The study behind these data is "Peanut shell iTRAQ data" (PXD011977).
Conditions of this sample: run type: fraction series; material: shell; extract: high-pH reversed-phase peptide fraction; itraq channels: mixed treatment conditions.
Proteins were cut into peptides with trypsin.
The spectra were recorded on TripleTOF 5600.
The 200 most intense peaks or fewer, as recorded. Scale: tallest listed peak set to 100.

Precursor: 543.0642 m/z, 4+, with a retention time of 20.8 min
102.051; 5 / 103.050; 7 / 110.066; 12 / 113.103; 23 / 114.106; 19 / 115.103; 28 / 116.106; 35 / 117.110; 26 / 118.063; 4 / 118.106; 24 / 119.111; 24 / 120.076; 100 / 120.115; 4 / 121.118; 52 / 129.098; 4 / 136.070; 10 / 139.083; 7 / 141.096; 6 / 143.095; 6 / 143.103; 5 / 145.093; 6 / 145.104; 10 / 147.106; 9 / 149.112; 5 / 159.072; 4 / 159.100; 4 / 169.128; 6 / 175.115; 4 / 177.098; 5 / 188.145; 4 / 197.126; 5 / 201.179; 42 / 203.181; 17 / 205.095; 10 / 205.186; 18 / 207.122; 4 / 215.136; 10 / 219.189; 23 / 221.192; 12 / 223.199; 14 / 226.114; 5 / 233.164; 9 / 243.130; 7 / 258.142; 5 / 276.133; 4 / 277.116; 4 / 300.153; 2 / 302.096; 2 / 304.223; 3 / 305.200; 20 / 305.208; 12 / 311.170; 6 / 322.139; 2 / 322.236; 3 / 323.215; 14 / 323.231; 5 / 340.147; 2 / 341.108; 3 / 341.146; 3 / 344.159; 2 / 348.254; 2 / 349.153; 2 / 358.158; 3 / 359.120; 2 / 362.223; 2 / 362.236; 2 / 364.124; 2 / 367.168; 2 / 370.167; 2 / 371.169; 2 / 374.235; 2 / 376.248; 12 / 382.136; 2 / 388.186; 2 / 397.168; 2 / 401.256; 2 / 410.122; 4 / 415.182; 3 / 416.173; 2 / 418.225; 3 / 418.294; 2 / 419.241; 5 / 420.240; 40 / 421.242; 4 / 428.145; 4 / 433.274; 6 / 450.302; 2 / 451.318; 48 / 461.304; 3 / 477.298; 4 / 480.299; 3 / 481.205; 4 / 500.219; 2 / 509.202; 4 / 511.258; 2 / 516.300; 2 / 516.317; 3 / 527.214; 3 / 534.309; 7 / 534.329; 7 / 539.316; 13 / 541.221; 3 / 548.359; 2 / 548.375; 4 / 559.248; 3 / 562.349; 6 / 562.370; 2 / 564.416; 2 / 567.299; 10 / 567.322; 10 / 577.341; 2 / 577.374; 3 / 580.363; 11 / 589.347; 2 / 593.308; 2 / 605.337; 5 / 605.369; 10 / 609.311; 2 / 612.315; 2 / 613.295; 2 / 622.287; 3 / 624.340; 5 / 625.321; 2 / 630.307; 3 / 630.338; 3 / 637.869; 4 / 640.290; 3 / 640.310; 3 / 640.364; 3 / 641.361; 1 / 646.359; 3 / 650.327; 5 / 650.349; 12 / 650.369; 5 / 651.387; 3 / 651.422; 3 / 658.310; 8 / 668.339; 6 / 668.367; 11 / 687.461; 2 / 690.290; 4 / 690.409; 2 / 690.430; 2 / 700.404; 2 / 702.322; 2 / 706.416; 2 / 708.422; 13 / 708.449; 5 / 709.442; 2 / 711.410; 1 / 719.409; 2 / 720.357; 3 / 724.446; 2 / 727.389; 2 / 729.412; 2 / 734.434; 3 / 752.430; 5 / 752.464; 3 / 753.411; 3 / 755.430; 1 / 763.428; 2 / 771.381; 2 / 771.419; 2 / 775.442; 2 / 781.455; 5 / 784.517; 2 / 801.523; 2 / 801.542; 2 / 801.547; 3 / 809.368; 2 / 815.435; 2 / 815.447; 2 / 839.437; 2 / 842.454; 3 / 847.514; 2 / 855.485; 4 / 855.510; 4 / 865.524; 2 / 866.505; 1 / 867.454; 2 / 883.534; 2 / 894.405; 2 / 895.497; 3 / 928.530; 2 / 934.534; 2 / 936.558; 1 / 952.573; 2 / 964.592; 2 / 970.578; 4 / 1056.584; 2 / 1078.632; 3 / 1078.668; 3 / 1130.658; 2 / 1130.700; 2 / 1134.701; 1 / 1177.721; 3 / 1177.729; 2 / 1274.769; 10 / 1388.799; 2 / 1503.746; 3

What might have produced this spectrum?
(+304.21)-DFTLNPVNYPRPK(+304.21) (confidence 0.98)

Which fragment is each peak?
- 113.103: reporter
- 114.106: reporter
- 115.103: reporter
- 116.106: reporter
- 117.110: reporter
- 118.106: reporter
- 119.111: reporter
- 120.115: reporter
- 121.118: reporter
- 311.170: internal-NPV
- 420.240: b1
- 421.242: b1 M+1
- 451.318: y1
- 539.316: a2
- 548.375: y2
- 567.299: b2
- 589.347: y7²⁺
- 637.869: y8²⁺
- 640.364: a3
- 650.349: b3-H2O
- 668.367: b3
- 687.461: y3-NH3
- 727.389: internal-PVNYPR
- 763.428: b4-H2O
- 781.455: b4
- 784.517: y4-NH3
- 801.523: y4
- 866.505: y12-H2O²⁺
- 895.497: b5
- 964.592: y5
- 1078.632: y6
- 1177.721: y7
- 1274.769: y8
- 1388.799: y9

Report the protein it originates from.
Alpha-xylosidase (Ahy_A05g022241, A0A445D029), residues 367 to 379 (shared; other genes: 3).

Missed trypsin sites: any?
None.